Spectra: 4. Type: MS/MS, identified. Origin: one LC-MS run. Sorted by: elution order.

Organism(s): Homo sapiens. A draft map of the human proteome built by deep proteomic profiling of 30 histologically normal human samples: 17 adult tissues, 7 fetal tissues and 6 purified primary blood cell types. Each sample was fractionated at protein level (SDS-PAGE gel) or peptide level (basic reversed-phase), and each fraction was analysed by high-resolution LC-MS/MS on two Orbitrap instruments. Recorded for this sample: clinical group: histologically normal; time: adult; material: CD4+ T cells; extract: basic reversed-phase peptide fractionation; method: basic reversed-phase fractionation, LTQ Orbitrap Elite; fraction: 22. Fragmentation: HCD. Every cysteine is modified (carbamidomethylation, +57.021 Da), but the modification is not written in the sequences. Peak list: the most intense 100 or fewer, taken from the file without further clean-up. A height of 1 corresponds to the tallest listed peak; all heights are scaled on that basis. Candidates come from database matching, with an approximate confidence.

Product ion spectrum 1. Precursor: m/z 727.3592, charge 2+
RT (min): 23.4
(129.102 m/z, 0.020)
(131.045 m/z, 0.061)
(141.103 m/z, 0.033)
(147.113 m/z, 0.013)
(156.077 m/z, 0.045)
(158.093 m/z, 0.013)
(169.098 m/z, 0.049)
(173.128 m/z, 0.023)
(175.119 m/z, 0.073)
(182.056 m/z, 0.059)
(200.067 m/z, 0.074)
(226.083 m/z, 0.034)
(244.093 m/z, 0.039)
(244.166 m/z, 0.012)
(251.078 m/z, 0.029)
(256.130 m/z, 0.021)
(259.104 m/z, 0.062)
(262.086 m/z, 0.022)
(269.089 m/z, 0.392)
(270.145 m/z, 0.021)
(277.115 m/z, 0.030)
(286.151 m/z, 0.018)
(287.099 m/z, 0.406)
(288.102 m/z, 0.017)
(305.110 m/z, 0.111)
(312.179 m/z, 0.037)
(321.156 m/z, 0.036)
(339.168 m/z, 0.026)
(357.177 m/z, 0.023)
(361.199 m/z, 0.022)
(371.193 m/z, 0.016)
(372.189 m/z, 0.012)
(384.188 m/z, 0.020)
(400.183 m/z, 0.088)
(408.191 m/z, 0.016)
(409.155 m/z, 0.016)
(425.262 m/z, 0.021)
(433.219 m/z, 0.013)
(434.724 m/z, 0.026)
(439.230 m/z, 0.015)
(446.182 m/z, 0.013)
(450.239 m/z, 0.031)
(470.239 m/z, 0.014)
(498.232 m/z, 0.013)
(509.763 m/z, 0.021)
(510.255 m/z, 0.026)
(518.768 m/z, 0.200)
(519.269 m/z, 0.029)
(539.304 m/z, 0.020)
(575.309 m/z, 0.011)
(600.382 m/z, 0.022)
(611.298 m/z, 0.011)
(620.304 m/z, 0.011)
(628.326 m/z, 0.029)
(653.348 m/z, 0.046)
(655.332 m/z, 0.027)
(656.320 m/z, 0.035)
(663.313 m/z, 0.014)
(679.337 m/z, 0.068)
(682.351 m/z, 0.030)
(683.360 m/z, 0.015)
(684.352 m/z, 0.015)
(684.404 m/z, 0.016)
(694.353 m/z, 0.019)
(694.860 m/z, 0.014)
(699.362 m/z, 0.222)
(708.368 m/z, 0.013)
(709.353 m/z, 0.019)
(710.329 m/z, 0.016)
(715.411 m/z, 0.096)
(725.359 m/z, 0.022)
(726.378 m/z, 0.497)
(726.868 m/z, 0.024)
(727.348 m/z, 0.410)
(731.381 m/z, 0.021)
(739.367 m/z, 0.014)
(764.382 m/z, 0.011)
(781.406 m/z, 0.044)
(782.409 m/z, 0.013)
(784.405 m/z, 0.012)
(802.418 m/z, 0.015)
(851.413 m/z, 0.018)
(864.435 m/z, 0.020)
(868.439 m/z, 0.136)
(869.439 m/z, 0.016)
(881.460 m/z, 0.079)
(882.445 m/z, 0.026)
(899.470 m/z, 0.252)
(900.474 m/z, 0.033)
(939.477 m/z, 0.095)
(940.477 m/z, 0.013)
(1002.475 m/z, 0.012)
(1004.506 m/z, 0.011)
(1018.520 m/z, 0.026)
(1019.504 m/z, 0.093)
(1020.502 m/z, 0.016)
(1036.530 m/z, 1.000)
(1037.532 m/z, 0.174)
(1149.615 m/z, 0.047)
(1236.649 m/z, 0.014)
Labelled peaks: 1036.53: y9, 287.10: b3-H2O, 518.77: y9 2+, 1037.53: y9 M+1, 868.44: y7, 305.11: b3, 939.48: y8, 1019.50: y9-NH3, 400.18: b4-H2O, 200.07: b2-H2O, 131.05: b1, 169.10: internal-PA, 1149.62: y10, 653.35: y5, 156.08: y1, 781.41: y6, 312.18: y2, 141.10: internal-PA-CO, 277.12: a3, 519.27: y9 2+ M+1, 434.72: y7 2+, 510.26: y9-NH3 2+, 1018.52: y9-H2O, 256.13: internal-PAS, 425.26: y3, 509.76: y9-H2O 2+, 384.19: internal-PASQ, 539.30: y4, 851.41: y7-NH3, 288.10: b3-H2O M+1, 869.44: y7 M+1, 1020.50: y9-NH3 M+1, 1236.65: y11, 470.24: y8 2+, 498.23: internal-PASQN, 782.41: y6 M+1, 940.48: y8 M+1, 764.38: y6-NH3, 575.31: y10 2+
Call: (carb)-SSSLPASQNNLRH (very strong, 99%)
Modifications: carbamylation on the N-terminus
Order not shown by the fragments: none

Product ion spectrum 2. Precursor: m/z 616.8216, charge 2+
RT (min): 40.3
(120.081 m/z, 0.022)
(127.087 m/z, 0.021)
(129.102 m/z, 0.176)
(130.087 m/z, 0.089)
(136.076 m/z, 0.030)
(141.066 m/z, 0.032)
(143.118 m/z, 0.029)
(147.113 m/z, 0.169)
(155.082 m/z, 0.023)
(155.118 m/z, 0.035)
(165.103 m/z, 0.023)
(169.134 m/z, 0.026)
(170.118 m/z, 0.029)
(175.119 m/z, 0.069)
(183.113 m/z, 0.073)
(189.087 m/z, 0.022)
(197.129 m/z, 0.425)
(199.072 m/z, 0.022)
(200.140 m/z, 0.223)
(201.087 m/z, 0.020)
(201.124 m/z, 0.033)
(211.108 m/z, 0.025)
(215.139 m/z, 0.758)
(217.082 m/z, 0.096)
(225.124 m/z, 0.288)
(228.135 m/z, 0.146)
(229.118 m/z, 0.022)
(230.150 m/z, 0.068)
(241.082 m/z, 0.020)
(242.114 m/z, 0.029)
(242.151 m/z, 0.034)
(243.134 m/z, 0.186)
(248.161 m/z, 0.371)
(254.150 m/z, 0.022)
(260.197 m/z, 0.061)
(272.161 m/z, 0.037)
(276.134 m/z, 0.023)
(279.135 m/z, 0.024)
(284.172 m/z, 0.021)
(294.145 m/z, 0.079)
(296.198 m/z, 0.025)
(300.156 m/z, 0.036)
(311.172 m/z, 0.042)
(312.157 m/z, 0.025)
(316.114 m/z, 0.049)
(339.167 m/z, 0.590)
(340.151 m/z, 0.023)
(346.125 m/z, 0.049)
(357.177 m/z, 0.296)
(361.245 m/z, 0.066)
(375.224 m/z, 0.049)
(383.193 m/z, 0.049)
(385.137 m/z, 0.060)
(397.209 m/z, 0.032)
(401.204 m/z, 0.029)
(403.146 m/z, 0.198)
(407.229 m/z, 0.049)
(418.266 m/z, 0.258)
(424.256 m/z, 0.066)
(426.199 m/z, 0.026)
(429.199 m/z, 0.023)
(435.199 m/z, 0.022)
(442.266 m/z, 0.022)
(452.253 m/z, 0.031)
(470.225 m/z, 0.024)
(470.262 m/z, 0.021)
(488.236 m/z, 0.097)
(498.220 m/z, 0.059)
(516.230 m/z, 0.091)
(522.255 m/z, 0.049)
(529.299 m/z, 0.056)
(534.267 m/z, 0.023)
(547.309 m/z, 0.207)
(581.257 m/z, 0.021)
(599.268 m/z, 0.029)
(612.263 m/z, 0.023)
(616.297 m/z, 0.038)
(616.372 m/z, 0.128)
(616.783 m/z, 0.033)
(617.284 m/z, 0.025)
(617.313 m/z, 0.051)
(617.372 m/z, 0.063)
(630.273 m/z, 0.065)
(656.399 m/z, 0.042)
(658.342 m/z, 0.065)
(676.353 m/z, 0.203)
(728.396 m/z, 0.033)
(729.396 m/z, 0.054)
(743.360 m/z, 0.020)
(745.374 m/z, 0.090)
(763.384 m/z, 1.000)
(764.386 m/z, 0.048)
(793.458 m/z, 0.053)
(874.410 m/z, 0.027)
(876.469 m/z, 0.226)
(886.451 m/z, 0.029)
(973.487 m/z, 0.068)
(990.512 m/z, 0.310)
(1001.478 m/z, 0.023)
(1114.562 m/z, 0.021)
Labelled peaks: 763.38: y7, 215.14: a2, 339.17: b3-H2O, 248.16: y2, 990.51: y9, 357.18: b3, 225.12: b2-H2O, 418.27: y4, 876.47: y8, 200.14: internal-LN-CO, 547.31: y5, 676.35: y6, 403.15: internal-SEEG, 243.13: b2, 129.10: y1-H2O, 147.11: y1, 228.14: internal-LN, 217.08: internal-SE, 745.37: y7-H2O, 130.09: y1-NH3, 183.11: internal-IS-H2O, 230.15: y2-H2O, 973.49: y9-NH3, 361.25: y3, 658.34: y6-H2O, 529.30: y5-H2O, 346.13: internal-SEE, 316.11: internal-EEG, 764.39: y7 M+1, 272.16: internal-GIT, 300.16: internal-EGI, 201.12: internal-IS, 452.25: b4-H2O, 401.20: internal-EGIT, 340.15: b3-NH3, 429.20: internal-EEGI, 199.07: internal-SE-H2O, 442.27: a4, 254.15: internal-GIT-H2O, 189.09: internal-SE-CO, 470.26: b4
Call: ELNISEEGITK (very strong, 99%)
Modifications: none
Order not shown by the fragments: E1-L2

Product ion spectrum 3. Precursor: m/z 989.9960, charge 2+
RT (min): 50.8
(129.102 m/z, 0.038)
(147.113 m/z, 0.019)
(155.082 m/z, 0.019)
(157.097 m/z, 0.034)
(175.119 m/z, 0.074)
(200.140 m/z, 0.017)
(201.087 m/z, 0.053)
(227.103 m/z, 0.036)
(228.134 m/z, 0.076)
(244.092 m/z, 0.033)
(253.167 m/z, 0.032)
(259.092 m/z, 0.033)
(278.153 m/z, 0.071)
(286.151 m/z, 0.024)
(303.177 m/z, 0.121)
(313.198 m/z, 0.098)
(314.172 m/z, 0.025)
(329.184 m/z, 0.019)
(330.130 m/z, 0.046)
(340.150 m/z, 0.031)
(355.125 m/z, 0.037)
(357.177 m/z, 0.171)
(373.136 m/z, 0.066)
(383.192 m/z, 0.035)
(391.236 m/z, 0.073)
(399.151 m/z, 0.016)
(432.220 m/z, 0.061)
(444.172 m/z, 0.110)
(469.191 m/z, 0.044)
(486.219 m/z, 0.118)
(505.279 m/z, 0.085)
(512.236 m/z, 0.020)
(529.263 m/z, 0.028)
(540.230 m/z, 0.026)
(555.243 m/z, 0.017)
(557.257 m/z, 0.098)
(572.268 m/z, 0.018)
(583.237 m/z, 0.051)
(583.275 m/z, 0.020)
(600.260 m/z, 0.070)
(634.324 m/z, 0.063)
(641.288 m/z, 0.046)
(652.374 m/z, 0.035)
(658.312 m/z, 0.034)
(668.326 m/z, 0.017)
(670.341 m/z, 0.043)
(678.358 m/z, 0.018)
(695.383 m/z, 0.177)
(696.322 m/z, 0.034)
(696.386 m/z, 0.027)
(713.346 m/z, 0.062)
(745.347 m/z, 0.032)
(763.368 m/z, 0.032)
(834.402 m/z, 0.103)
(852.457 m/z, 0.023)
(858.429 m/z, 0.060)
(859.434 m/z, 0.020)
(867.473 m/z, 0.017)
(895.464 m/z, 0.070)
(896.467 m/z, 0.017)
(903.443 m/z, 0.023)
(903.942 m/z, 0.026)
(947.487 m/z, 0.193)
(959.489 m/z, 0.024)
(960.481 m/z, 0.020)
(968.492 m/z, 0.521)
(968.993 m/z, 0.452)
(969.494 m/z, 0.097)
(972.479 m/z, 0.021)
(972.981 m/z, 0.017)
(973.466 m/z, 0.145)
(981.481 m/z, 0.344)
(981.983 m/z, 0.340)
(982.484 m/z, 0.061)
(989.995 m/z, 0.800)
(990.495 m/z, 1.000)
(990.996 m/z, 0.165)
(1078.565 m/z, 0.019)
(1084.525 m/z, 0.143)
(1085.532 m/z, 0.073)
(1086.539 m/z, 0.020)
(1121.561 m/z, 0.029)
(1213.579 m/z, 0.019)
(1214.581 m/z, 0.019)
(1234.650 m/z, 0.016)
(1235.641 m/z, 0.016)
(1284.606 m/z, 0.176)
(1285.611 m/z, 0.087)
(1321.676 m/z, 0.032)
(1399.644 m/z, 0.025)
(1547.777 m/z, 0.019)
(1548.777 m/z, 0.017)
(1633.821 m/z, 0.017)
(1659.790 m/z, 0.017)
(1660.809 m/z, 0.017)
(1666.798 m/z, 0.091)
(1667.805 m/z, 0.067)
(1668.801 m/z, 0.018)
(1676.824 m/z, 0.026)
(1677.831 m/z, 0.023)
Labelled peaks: 990.50: p 2+ M+1, 990.00: p 2+, 981.48: p-NH3 2+, 981.98: p-NH3 2+ M+1, 695.38: b6, 1284.61: y11, 357.18: internal-GLDA, 991.00: p 2+ M+2, 1084.53: y9, 303.18: y2, 313.20: b2, 1666.80: y15, 1285.61: y11 M+1, 175.12: y1, 1085.53: y9 M+1, 895.46: b8, 1667.81: y15 M+1, 982.48: p-NH3 2+ M+2, 432.22: y3, 858.43: y7, 641.29: y5-NH3, 129.10: a1, 383.19: internal-PGLD, 658.31: y5, 157.10: b1, 745.35: y6, 1321.68: b12, 1121.56: b10, 696.39: b6 M+1, 1676.82: b15, 903.94: y16-NH3 2+ M+1, 1399.64: y12, 286.15: y2-NH3, 1677.83: b15 M+1, 903.44: y16-NH3 2+, 583.28: internal-PGLDAE, 859.43: y7 M+1, 1086.54: y9 M+2, 1213.58: y10, 1547.78: b14, 1214.58: y10 M+1, 1668.80: y15 M+2, 678.36: b6-NH3, 896.47: b8 M+1, 1659.79: b15-NH3, 1548.78: b14 M+1, 867.47: a8, 1234.65: b11
Call: (carb)-LRPGLDAEPELSPEEQR (very strong, 99%)
Modifications: carbamylation on the N-terminus
Order not shown by the fragments: P3-L5, P9-E10, P13-E14

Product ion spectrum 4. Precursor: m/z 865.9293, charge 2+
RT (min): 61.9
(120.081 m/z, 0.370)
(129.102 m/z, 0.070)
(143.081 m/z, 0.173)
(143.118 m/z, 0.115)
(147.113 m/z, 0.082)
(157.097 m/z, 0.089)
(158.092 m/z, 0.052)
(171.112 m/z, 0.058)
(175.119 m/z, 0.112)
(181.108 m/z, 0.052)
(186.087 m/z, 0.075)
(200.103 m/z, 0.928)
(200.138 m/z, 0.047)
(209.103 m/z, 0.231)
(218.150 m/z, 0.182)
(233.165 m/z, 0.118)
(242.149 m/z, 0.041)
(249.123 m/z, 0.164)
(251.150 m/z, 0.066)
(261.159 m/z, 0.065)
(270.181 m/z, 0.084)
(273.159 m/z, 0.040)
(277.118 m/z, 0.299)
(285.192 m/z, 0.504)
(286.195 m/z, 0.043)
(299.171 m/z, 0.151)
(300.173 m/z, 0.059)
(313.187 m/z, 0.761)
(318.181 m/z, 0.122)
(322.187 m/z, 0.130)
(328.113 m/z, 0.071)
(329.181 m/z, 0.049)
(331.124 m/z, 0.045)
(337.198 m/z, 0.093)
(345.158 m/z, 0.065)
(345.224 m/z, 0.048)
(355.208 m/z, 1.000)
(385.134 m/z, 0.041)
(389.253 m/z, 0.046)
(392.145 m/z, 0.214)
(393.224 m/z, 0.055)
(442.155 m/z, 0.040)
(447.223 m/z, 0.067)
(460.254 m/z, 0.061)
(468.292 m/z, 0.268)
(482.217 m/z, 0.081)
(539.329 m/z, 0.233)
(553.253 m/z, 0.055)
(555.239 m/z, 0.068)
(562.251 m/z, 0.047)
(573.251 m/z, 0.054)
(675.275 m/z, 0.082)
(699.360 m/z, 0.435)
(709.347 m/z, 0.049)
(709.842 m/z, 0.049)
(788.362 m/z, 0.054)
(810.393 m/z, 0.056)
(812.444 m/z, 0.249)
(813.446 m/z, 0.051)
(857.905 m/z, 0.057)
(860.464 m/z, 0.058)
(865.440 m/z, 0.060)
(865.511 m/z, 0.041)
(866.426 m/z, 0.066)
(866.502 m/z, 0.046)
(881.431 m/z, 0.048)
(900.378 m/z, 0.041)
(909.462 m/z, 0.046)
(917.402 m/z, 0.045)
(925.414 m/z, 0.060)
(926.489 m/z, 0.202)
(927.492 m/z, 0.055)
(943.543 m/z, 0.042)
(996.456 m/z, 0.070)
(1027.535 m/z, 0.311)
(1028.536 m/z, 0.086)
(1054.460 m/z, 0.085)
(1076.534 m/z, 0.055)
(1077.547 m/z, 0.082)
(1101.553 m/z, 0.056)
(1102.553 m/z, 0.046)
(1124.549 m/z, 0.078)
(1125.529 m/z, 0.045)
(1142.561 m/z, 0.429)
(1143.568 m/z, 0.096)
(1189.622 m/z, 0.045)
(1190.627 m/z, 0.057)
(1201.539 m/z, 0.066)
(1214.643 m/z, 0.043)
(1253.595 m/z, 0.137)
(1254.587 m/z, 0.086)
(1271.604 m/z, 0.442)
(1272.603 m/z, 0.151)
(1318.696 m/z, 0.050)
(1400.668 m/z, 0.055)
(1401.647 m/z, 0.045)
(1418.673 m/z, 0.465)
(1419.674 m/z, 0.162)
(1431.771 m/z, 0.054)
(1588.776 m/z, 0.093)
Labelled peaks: 355.21: y3, 200.10: b2, 313.19: b3, 285.19: a3, 1418.67: y12, 1271.60: y11, 699.36: y6, 1142.56: y10, 120.08: immonium F, 1027.54: y9, 277.12: internal-FE, 468.29: y4, 812.44: y7, 539.33: y5, 209.10: internal-HA, 392.15: internal-FED, 926.49: y8, 218.15: y2, 143.08: b1, 249.12: internal-FE-CO, 1419.67: y12 M+1, 1272.60: y11 M+1, 1253.60: y11-H2O, 322.19: internal-AIH, 318.18: internal-GLF, 233.17: internal-LF-CO, 143.12: internal-GL-CO, 1143.57: y10 M+1, 1588.78: y14, 337.20: y3-H2O, 1028.54: y9 M+1, 147.11: y1, 482.22: internal-CAIH, 1124.55: y10-H2O, 129.10: y1-H2O, 447.22: internal-GLFE, 251.15: internal-IH, 261.16: internal-LF, 345.16: internal-LCA, 460.25: b4, 171.11: internal-GL, 393.22: internal-AIHA, 1400.67: y12-H2O, 927.49: y8 M+1, 181.11: internal-HA-CO, 813.45: y7 M+1, 329.18: internal-TNL, 709.84: y12 2+, 200.14: y2-H2O, 909.46: y8-NH3, 1401.65: y12-NH3, 331.12: internal-DTN, 1125.53: y10-NH3, 286.20: a3 M+1
Call: (carb)-VGLFEDTNLCAIHAK (very strong, 99%)
Modifications: carbamylation on the N-terminus
Order not shown by the fragments: none